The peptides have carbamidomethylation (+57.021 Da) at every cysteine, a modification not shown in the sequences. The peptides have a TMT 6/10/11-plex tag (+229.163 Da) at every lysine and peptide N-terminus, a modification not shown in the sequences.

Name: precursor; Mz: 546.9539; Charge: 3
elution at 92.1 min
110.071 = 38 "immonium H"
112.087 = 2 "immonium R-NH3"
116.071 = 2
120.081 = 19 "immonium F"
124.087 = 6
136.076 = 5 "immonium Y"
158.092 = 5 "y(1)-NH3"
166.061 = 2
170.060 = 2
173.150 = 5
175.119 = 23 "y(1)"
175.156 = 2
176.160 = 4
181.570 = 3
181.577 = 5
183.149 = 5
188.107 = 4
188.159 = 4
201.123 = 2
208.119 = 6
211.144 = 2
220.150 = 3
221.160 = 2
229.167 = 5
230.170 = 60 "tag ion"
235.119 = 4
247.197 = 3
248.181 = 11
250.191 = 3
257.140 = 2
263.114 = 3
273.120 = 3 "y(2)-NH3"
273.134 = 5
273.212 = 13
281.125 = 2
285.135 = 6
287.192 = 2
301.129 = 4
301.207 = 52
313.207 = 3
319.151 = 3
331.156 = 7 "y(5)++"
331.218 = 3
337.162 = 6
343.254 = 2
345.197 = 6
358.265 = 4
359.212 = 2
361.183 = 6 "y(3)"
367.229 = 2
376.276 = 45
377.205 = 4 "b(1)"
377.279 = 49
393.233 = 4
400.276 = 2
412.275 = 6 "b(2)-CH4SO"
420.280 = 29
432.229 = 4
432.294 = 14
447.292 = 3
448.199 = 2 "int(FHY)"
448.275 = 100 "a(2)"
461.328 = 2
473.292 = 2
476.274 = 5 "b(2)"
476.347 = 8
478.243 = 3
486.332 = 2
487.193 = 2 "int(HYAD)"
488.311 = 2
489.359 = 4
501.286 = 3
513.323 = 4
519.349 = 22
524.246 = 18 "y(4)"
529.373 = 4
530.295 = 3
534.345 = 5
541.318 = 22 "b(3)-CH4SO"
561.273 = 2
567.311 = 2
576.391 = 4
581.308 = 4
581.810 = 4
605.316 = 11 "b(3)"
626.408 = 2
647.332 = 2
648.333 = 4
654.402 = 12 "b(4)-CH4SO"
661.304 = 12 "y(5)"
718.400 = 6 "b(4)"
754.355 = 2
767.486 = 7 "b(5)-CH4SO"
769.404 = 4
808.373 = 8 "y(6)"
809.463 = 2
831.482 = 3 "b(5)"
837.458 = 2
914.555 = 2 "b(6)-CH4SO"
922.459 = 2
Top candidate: M[Oxidation]VEILFHYADR
Confidence: 99%
Chemical formula: C72[13C]4H116N17[15N]O20S
Mass error: -2.4 ppm
Backbone bonds with an ion: 9 of 10
Taxon: Mus musculus

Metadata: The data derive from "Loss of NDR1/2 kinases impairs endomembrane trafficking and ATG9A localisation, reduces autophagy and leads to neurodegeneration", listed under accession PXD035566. Sample species: Mus musculus. Experimental condition: strain: C57BL/6J background; material: hippocampus; time: postnatal day 20; extract: total proteome (phospho-enrichment flow-through), high-pH reversed-phase fraction; tmt mix: 5 control and 5 Ndr1/2 double knockout hippocampi; fraction: high-pH fraction 4. The protease used was trypsin. Acquisition: HCD on Orbitrap Eclipse.